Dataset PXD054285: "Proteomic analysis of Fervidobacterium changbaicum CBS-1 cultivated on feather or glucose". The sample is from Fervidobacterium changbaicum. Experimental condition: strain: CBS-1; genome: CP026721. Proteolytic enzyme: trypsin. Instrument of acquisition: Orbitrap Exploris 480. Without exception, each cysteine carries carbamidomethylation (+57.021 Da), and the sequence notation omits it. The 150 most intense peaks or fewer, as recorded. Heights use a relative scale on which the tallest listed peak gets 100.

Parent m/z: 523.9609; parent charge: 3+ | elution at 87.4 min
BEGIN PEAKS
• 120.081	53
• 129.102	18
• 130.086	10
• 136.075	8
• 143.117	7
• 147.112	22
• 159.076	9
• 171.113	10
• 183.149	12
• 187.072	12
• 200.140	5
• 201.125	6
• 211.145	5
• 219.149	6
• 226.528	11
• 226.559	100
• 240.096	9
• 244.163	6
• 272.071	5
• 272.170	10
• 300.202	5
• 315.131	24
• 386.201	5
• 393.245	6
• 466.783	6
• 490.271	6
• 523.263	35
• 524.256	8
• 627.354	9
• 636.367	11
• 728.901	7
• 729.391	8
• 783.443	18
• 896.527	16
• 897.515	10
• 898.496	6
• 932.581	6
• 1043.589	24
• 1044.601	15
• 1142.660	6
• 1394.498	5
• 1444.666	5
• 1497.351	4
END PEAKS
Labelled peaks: Imm-F = 120.081 | y1-18 = 129.102 | y1-17 = 130.086 | a2 = 143.117 | y1 = 147.112 | internal-GE-28 = 159.076 | b2 = 171.113 | internal-GE = 187.072 | internal-GEQ = 315.131 | y3 = 393.245 | y4-18 = 490.271 | y10-17(2+) = 627.354 | y5 = 636.367 | y12(2+) = 728.901 | y6 = 783.443 | y7 = 896.527 | y8 = 1043.589 | y8 13C = 1044.601 | y9 = 1142.660
Best candidate: LGEQVFLFKDFVK
ID confidence: 0.99
Modified residues: none
Molecular formula: C77H116N16O19
Matched intensity: 50%
Cleavages seen: 9 of 12
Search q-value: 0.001
Protein's organism: Fervidobacterium changbaicum
Observed mass: 1568.861 Da